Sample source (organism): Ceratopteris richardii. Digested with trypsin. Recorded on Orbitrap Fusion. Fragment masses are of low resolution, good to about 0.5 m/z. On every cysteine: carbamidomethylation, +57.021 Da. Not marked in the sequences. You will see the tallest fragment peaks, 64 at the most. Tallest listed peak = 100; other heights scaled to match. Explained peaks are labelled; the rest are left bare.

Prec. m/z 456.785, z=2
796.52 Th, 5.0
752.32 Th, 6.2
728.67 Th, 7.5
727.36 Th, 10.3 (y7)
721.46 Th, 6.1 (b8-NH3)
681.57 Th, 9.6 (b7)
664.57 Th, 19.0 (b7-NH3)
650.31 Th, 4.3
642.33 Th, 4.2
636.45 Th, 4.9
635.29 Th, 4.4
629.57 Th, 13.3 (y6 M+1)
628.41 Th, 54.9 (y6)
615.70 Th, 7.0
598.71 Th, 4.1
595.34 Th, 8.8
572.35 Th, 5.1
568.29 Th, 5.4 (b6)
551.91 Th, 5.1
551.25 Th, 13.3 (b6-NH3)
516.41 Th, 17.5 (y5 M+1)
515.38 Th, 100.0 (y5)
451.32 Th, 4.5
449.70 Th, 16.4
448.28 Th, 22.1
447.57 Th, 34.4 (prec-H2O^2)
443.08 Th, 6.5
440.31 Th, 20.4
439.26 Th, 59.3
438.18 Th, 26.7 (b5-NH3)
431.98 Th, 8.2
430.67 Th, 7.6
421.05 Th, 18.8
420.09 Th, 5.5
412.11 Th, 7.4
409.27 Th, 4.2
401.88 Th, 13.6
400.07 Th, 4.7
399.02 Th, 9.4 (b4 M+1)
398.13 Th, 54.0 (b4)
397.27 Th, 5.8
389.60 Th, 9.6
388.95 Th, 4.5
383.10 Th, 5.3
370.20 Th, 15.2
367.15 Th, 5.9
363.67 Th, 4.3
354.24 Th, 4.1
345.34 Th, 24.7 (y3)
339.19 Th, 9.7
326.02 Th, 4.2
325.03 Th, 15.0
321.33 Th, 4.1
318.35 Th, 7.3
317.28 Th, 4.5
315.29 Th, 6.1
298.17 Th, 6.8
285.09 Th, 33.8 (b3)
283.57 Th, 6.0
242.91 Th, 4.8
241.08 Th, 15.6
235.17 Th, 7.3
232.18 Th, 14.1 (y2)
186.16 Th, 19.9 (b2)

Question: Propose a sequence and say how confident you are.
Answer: ANVLGLIGR
Confidence in the match: 99%

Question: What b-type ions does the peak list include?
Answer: b2, b3, b4, b6 and b7.

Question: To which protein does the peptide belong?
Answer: Uncharacterized protein (KP509_09G067800, A0A8T2U166), residues 424 to 432.